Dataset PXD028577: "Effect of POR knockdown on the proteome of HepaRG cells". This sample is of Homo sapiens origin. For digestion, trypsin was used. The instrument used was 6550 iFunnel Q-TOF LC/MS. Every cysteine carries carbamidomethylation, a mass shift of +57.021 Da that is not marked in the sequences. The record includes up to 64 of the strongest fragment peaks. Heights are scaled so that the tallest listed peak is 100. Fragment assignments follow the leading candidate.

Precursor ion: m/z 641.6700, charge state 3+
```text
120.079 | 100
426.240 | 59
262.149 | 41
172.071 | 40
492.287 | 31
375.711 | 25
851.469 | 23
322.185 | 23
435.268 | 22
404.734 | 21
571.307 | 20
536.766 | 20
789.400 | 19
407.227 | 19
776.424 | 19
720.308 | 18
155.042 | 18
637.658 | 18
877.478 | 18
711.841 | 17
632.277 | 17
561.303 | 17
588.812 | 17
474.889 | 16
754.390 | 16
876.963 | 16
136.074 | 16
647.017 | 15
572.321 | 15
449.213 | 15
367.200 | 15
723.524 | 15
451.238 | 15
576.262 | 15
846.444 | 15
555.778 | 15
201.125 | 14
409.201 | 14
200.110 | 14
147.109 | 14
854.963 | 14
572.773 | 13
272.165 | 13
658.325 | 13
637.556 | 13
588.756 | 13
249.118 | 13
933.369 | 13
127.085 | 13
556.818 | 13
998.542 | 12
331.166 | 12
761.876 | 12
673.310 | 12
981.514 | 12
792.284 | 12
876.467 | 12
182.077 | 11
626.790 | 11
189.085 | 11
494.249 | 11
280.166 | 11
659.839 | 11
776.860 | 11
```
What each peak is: 120.079: imm(F); 155.042: b2-NH3; 172.071: b2; 322.185: y2; 367.200: y6-NH3^2+; 375.711: y6^2+; 426.240: y7^2+; 435.268: y3; 492.287: y4; 851.469: y7; 876.467: y15^2+; 876.963: y15^2+ iso1; 981.514: y8-NH3; 998.542: y8
Matches:
1) GNPTVEVDLFTSK[Carbamyl]GLFR (confidence 0.35)
2) anything else (confidence 0.65)
Measured neutral mass: 1921.988 Da